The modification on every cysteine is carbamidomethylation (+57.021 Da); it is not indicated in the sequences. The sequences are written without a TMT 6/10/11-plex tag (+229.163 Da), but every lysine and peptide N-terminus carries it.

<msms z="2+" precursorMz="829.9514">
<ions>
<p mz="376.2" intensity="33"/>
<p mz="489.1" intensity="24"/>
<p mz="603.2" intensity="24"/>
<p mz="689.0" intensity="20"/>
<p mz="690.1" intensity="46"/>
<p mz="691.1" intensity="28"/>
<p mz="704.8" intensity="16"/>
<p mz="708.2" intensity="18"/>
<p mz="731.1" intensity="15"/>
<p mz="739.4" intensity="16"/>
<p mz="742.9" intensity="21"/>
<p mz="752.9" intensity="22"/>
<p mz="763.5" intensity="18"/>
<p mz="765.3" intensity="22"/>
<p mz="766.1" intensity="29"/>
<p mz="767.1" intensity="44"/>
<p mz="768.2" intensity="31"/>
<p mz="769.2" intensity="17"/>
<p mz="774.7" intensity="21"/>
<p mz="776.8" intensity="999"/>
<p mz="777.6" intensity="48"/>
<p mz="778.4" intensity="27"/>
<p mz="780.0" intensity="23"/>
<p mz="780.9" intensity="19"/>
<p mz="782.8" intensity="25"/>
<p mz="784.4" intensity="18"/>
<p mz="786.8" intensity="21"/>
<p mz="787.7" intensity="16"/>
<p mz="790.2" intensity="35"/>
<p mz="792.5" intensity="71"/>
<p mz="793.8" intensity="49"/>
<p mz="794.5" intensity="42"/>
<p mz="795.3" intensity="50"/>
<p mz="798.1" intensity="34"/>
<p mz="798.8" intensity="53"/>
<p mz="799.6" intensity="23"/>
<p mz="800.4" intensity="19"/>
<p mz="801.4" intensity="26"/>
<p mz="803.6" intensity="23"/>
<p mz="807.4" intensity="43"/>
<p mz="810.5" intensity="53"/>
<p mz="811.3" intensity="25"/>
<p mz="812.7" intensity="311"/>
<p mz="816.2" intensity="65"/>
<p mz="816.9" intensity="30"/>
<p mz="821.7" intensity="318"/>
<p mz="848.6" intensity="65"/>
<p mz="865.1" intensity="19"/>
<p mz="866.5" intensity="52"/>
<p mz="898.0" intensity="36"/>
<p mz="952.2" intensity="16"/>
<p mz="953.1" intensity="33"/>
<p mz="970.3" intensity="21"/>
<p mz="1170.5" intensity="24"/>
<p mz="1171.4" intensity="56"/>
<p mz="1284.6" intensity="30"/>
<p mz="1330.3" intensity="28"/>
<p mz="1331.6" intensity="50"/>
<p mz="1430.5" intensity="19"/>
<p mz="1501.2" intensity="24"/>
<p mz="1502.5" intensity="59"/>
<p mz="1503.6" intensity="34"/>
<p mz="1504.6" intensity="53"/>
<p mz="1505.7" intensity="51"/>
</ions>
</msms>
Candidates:
1. MNQSIS(ph)SLIK [55%]
2. MNQS(ph)ISSLIK [15%]
3. MNQSISS(ph)LIK [10%]
4. other [20%]
The fragments leave the site open.
Taxon: Saccharomyces cerevisiae
Peak assignments for the leading candidate:
- y1, 376.2
- b3, 603.2
- b8, 1170.5
- b6, 970.3

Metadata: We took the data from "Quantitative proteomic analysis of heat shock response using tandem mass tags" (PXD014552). The sample material stems from Saccharomyces cerevisiae. Recorded for this sample: run type: fraction series; method: TMT 2-plex, multinotch SPS-MS3, Orbitrap Fusion; fraction: fraction 6. The fragment scans are low resolution (about ±0.5 m/z).